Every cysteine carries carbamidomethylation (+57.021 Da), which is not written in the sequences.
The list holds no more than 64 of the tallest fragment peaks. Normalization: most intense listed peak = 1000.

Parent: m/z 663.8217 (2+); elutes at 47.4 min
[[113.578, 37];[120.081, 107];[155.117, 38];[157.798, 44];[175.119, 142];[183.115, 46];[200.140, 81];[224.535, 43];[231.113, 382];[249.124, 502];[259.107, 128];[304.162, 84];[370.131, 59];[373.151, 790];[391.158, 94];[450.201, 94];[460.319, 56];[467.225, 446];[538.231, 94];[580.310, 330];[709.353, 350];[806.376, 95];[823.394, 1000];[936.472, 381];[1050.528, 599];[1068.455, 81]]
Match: EFNLNELYQ(deam)R
Confidence: 99%
Monoisotopic mass: 1325.6252 Da
Precursor error: +2.8 ppm
Intensity explained: 84%
Bond coverage: 8 of 9
From protein: Thioredoxin-related transmembrane protein 2 (TMX2, Q9Y320)
Residues: 254-263
Protein's organism: Homo sapiens
Peaks accounted for:
[[113.578, 37] "n/a";[120.081, 107] "immonium F";[155.117, 38] "n/a";[157.798, 44] "n/a";[175.119, 142] "y1";[183.115, 46] "n/a";[200.140, 81] "n/a";[224.535, 43] "n/a";[231.113, 382] "n/a";[249.124, 502] "a2";[259.107, 128] "b2-H2O";[304.162, 84] "y2";[370.131, 59] "n/a";[373.151, 790] "b3-H2O";[391.158, 94] "b3";[450.201, 94] "y3-NH3";[460.319, 56] "n/a";[467.225, 446] "y3";[538.231, 94] "n/a";[580.310, 330] "y4";[709.353, 350] "y5";[806.376, 95] "y6-NH3";[823.394, 1000] "y6";[936.472, 381] "y7";[1050.528, 599] "y8";[1068.455, 81] "n/a"]

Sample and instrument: The biological source of the sample is Homo sapiens. The digestion used trypsin. Peptides were fragmented with HCD.